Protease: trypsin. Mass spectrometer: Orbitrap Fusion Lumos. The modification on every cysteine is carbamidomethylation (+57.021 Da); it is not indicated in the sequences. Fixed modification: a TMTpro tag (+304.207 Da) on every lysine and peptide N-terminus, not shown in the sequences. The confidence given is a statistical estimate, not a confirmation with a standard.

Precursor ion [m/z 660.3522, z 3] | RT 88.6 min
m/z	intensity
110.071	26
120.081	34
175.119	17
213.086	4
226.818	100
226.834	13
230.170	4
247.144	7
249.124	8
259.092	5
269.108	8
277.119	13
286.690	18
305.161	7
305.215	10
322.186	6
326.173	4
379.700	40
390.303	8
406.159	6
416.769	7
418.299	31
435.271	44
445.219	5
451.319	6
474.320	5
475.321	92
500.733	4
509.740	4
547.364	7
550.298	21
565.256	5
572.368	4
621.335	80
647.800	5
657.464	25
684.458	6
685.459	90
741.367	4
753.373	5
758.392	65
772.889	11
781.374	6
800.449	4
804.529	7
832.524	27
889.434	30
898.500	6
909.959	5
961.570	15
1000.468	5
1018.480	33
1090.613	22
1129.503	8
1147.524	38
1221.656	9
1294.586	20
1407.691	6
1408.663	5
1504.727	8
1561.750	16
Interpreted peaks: y1 +R = 175.119; y2 +F = 322.186; y3 +L = 435.271; y4 +D = 550.298; y5 +A = 621.335; y6 +H = 758.392; y6^2 = 379.700; y7 +M = 889.434; y7^2 = 445.219; y8 +E = 1018.480; y8^2 = 509.740; y9 +E = 1147.524; y10 +F = 1294.586; y10^2 = 647.800; y11 +L = 1407.691; y12 +P = 1504.727; y13 +G = 1561.750; y13^2 = 781.374; b1 +I = 418.299; b2 +G = 475.321; b3 +P = 572.368; b4 +L = 685.459; b5 +F = 832.524; b6 +E = 961.570; b7 +E = 1090.613; b8 +M = 1221.656; b11^2 +HAD = 772.889; y2-17 = 305.161; y6-17 = 741.367; y8-18 = 1000.468; y8-18^2 = 500.733; y9-18 = 1129.503; y9-18^2 = 565.256; a1 = 390.303; a4 = 657.464; a5 = 804.529; FE-28 internal = 249.124; EE internal = 259.092; MH internal = 269.108; FE internal = 277.119; FEE internal = 406.159; Imm-H = 110.071; Imm-F = 120.081; intact tag = 305.215
Rank 1: IGPLFEEMHADLFR [0.99]
Modified residues: only the fixed ones; Chemical formula: C85[13C]7H140N20[15N]2O24S; Calculated mass: 1978.0307 Da; Error: +2.1 ppm; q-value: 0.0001; Measured neutral mass: 1978.035 Da; Residues whose order the peaks leave open: none